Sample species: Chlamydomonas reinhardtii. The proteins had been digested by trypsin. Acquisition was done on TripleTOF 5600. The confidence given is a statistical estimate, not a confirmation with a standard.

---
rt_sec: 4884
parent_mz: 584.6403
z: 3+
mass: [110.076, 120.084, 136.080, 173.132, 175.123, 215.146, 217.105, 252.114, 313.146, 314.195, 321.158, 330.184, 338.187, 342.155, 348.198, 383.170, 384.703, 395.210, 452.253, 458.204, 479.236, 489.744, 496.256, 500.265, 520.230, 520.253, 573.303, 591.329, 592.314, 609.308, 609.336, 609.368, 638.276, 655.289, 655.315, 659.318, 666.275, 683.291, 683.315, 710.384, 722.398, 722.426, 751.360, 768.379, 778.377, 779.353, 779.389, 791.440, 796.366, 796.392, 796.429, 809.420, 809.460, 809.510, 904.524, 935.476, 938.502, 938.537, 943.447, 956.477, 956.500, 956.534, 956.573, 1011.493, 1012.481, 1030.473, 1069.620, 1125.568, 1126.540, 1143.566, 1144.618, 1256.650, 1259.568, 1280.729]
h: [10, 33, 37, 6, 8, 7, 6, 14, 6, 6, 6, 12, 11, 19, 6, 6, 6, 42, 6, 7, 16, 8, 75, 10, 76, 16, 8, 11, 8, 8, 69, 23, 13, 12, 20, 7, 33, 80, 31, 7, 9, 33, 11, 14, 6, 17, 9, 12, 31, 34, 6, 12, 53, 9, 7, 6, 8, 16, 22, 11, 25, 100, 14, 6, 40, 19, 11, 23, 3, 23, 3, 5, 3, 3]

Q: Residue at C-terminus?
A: R = arginine.

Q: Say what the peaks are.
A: 175.123 [y(1) +R], 338.187 [y(2) +Y], 395.210 [y(3) +G], 496.256 [y(4) +T], 609.336 [y(5) +L], 722.426 [y(6) +L], 809.460 [y(7) +S], 956.534 [y(8) +F], 1069.620 [y(9) +I], 722.398 [y(12)^2 +PNY], 252.114 [b(2) +HN], 520.230 [b(5) +GPN], 683.291 [b(6) +Y], 342.155 [b(6)^2], 796.366 [b(7) +I], 943.447 [b(8) +F], 1030.473 [b(9) +S], 1143.566 [b(10) +L], 1256.650 [b(11) +L], 321.158 [y(2)-NH3], 479.236 [y(4)-NH3], 591.329 [y(5)-H2O], 592.314 [y(5)-NH3], 791.440 [y(7)-H2O], 938.502 [y(8)-H2O], 666.275 [b(6)-NH3], 778.377 [b(7)-H2O], 779.353 [b(7)-NH3], 1012.481 [b(9)-H2O], 1125.568 [b(10)-H2O], 1126.540 [b(10)-NH3], 330.184 [internal IFS-H2O], 348.198 [internal IFS], 383.170 [internal NGPN], 120.084 [immonium F]

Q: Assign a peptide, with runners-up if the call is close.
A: HNGPNYIFSLLTGYR [almost certain, 99%]